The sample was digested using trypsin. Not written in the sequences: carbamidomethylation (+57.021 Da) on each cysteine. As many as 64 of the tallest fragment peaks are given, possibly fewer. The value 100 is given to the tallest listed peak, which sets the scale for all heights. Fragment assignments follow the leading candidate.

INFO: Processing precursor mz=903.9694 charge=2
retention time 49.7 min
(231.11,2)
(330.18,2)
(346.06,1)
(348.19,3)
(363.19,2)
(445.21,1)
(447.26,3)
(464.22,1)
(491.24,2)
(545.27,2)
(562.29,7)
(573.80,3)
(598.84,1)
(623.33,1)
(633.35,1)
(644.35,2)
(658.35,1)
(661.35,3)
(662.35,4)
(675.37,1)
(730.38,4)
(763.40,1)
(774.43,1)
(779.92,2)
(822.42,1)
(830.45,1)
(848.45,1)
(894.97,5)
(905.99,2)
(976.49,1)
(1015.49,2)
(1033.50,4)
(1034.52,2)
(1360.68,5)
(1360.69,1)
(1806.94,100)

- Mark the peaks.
  231.11: b2-H2O
330.18: b3-H2O
348.19: b3
447.26: b4
491.24: y4
562.29: b5
573.80: y10++
623.33: y11++
633.35: a6
661.35: b6
730.38: y13++
774.43: b7
779.92: y14++
822.42: b15-NH3++
830.45: y15++
894.97: prec-H2O++
976.49: y8
1015.49: y9-H2O
1033.50: y9
1360.69: y12
1806.94: prec

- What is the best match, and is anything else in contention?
  FTVVDVIGEEKVEQSK
Conf.: firm
Also possible: -

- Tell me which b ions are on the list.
  b3, b4, b5, b6 and b7.

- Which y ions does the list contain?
  y4, y8, y9, y10, y11, y12, y13, y14 and y15.